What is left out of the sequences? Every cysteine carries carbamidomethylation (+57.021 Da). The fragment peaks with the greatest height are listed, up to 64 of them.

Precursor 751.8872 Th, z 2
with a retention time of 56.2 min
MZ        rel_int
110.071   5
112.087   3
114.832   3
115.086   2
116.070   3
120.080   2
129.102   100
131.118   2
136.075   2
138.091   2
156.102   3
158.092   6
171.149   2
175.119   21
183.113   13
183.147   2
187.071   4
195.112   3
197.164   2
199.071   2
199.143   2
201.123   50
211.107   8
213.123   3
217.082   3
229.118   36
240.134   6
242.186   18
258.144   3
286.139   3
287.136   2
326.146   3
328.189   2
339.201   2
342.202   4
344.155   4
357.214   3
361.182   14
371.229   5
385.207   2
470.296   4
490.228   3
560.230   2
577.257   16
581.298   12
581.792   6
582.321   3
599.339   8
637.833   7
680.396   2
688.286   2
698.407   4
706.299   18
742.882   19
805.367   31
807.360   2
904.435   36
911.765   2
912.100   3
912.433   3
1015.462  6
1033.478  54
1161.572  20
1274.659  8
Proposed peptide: EVLKEVVESEGER, 0.99
Formula: C63H107N17O25 | Calculated mass: 1501.7624 Da | Error: -1.7 ppm | Backbone bonds with an ion: 10 of 12 | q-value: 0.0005 | Neutral mass: 1501.760 Da
Annotated peaks:
112.087,immonium R-NH3
158.092,y1-NH3
171.149,internal VV-CO
175.119,y1
187.071,internal EG
199.071,internal ES-H2O
199.143,internal VV
201.123,a2
211.107,b2-H2O
217.082,internal ES
229.118,b2
240.134,internal KE-H2O
242.186,internal LK
258.144,internal KE
287.136,y2-NH3
328.189,internal EVV
339.201,internal KEV-H2O
342.202,b3
344.155,y3-NH3
357.214,internal KEV
361.182,y3
371.229,internal LKE
470.296,b4
490.228,y4
560.230,y5-NH3
577.257,y5
599.339,b5
637.833,y11²⁺
680.396,b6-H2O
688.286,y6-H2O
698.407,b6
706.299,y6
742.882,precursor-H2O²⁺
805.367,y7
904.435,y8
1015.462,y9-H2O
1033.478,y9
1161.572,y10
1274.659,y11

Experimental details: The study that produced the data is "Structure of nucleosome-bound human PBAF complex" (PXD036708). The origin of the sample is Homo sapiens. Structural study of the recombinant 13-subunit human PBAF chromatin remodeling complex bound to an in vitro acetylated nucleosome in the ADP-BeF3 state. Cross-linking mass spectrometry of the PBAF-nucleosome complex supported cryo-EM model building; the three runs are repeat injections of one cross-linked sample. Sample details: strain: Expi293F; material: purified recombinant PBAF complex bound to acetylated nucleosome; treatment: DSS cross-linking with ADP-BeF3. Proteins were cut into peptides with trypsin. The instrument in this experiment was Q Exactive; ions were fragmented by HCD.